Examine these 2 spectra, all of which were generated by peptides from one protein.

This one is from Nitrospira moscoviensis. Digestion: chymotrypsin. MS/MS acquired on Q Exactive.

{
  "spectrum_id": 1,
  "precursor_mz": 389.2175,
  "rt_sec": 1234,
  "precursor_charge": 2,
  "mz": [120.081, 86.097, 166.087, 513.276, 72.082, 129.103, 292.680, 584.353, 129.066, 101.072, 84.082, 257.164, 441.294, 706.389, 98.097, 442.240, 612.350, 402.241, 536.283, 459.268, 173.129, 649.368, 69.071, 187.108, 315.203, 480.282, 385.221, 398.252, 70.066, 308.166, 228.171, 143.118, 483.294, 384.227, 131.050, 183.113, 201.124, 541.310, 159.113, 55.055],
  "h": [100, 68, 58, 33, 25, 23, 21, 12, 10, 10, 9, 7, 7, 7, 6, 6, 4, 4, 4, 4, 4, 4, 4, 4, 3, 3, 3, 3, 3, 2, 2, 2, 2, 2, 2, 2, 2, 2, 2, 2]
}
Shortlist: {"AGLRDVF": 0.99}
Fragment ions:
m/z 120.081: imm. F
m/z 86.097: imm. L/I
m/z 166.087: y1
m/z 513.276: b5
m/z 72.082: imm. V
m/z 584.353: a6
m/z 129.066: b2
m/z 101.072: a2
m/z 706.389: y6
m/z 442.240: internal GLRD
m/z 612.350: b6
m/z 536.283: y4
m/z 649.368: y5
m/z 385.221: internal LRD
m/z 398.252: b4

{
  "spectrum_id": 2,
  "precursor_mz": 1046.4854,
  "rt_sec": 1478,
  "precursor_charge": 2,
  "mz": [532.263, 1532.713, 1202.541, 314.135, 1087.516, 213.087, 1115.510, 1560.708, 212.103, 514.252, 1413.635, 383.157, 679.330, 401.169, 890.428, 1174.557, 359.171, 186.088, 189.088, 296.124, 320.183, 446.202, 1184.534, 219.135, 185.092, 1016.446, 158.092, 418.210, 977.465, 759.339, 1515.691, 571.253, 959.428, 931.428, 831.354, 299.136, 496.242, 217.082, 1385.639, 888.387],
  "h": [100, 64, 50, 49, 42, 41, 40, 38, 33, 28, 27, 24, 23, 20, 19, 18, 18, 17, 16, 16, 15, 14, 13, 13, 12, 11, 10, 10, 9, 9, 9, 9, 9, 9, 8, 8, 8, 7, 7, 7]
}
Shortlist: {"NASGSEGREAGVSPNFPDTSL": 0.99}
Fragment ions:
m/z 532.263: y5
m/z 1532.713: a16
m/z 1202.541: b13
m/z 314.135: internal PDT
m/z 1087.516: a12
m/z 213.087: internal PD
m/z 1115.510: b12
m/z 1560.708: b16
m/z 212.103: internal PN
m/z 514.252: y5-H2O
m/z 1413.635: b15
m/z 679.330: y6
m/z 401.169: internal PDTS
m/z 890.428: y8
m/z 359.171: internal PNF
m/z 186.088: b2
m/z 189.088: internal TS
m/z 296.124: internal PDT-H2O
m/z 320.183: y3
m/z 446.202: internal SPNF
m/z 1184.534: b13-H2O
m/z 219.135: y2
m/z 185.092: internal SP
m/z 1016.446: b11
m/z 158.092: a2
m/z 977.465: y9
m/z 759.339: b8
m/z 571.253: internal PNFPD
m/z 959.428: b10
m/z 931.428: a10
m/z 299.136: internal SPN
m/z 217.082: internal SE
m/z 1385.639: a15
m/z 888.387: b9

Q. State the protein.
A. Peptidoglycan-associated protein (pal, A0A0K2GHI3).

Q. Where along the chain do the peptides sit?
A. NASGSEGREAGVSPNFPDTSL (59-79), AGLRDVF (135-141).

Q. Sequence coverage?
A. Of the 246 residues in the protein, the peptides cover 28, or 11%.